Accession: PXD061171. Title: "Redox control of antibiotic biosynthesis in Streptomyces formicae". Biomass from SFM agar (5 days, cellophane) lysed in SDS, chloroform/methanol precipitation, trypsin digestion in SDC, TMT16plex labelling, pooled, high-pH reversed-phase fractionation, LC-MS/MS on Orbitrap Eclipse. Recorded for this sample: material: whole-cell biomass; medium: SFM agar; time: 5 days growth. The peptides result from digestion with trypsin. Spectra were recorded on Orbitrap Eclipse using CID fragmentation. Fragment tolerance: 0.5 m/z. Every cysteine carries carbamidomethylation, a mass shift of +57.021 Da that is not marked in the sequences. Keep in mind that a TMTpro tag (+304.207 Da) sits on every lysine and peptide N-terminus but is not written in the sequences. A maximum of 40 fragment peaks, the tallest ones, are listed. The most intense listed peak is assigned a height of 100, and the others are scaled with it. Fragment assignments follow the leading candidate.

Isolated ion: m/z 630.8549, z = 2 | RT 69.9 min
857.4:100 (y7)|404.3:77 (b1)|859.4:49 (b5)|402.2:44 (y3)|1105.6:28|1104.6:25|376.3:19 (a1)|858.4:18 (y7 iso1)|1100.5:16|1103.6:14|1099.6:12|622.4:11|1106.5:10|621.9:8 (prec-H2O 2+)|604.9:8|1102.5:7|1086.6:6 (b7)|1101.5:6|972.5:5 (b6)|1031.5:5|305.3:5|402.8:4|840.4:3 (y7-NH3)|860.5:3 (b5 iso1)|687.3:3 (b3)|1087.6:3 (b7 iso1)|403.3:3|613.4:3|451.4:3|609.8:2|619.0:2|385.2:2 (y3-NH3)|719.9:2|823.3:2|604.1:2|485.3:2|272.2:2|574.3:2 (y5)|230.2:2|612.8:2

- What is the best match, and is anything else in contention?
  VPWGDINR [0.99]